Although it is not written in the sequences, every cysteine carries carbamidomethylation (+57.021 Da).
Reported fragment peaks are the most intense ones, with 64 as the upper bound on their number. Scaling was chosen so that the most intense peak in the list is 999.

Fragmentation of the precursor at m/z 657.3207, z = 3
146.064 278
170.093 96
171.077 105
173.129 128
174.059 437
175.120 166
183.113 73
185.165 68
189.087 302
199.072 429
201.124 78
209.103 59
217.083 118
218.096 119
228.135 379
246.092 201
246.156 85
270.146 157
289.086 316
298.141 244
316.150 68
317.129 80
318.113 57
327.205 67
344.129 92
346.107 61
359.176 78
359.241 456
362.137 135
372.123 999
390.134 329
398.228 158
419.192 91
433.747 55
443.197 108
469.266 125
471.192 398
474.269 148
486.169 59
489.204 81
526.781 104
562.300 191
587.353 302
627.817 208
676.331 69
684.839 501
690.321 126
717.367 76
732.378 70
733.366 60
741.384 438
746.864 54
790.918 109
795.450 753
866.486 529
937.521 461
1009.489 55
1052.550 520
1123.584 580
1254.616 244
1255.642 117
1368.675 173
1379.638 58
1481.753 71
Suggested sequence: (ac)-MDTVINMADAAHALDLAR
Certainty: almost certain
Could also be: none close
Mods: acetylation on the N-terminus
Precursor error: +0.3 ppm
Explained intensity: 90%
Bonds covered: 16 of 17
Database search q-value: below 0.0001
Protein: Chorismate mutase (FUG_LOCUS187883, A0A2H3G0Y6)
Position in protein: 1-18
Taxon: Gibberella zeae
Measured neutral mass: 1968.940 Da
Residues the ladder does not order: H12-A13
Interpreted peaks:
| m/z | ion |
|---|---|
| 146.064 | a1 |
| 173.129 | TV-CO internal |
| 174.059 | b1 |
| 175.120 | y1 |
| 183.113 | TV-H2O internal |
| 189.087 | DT-CO internal |
| 199.072 | DT-H2O internal |
| 201.124 | TV internal |
| 209.103 | AH internal |
| 217.083 | DT internal |
| 218.096 | NM-CO internal |
| 228.135 | IN internal |
| 246.092 | NM internal |
| 246.156 | y2 |
| 289.086 | b2 |
| 298.141 | DTV-H2O internal |
| 316.150 | DTV internal |
| 317.129 | NMA internal |
| 318.113 | MAD internal |
| 327.205 | VIN internal |
| 359.176 | INM internal |
| 359.241 | y3 |
| 362.137 | a3 |
| 372.123 | b3-H2O |
| 390.134 | b3 |
| 398.228 | y7^2 |
| 433.747 | y8^2 |
| 469.266 | y9^2 |
| 471.192 | b4-H2O |
| 474.269 | y4 |
| 489.204 | b4 |
| 526.781 | y10^2 |
| 562.300 | y11^2 |
| 587.353 | y5 |
| 627.817 | y12^2 |
| 676.331 | y13-NH3^2 |
| 684.839 | y13^2 |
| 732.378 | y14-H2O^2 |
| 741.384 | y14^2 |
| 790.918 | y15^2 |
| 795.450 | y7 |
| 866.486 | y8 |
| 937.521 | y9 |
| 1052.550 | y10 |
| 1123.584 | y11 |
| 1254.616 | y12 |
| 1368.675 | y13 |
| 1481.753 | y14 |

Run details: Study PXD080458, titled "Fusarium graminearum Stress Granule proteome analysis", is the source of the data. The sample was sourced from Fusarium graminearum. Recorded for this sample: extract: stress granule-enriched fraction. Digested with trypsin. The mass spectrometer used for acquisition was Q Exactive.